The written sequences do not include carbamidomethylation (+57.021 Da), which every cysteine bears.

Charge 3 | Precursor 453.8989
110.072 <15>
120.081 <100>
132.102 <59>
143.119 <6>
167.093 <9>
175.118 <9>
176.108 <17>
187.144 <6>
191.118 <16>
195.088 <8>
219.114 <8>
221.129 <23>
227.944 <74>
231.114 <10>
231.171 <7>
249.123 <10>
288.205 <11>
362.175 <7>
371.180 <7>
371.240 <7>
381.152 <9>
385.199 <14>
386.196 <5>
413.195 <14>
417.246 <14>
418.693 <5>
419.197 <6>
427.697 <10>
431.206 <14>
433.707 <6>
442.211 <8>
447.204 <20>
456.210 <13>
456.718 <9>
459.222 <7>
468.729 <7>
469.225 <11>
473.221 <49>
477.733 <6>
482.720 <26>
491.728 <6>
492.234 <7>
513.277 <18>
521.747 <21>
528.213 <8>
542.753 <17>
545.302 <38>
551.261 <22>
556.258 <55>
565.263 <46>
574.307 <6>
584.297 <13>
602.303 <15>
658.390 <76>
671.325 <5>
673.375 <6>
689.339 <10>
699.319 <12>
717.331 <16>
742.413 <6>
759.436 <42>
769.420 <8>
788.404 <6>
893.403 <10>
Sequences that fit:
#1 FAGHN[+0.9840]FRNPSVL: 0.70
#2 FAGHNFRN[+0.9840]PSVL: 0.25
Too few site-determining ions to place the modification firmly.
Ions assigned (top candidate): [(120.081, "imm(F)"), (132.102, "y1"), (556.258, "b10-H2O^2+"), (473.221, "b8^2+"), (565.263, "b10^2+"), (521.747, "b9^2+"), (191.118, "a2"), (110.072, "imm(H)"), (385.199, "a4"), (413.195, "b4"), (381.152, "AGHN[+0.9840] internal"), (219.114, "b2"), (231.171, "y2")]

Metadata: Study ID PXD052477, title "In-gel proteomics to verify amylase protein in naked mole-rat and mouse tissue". The study covers Mus musculus and Heterocephalus glaber. Sample details: extract: in-gel tryptic digest. Digestion enzyme: trypsin. Instrument = Orbitrap Exploris 480; fragmentation = HCD.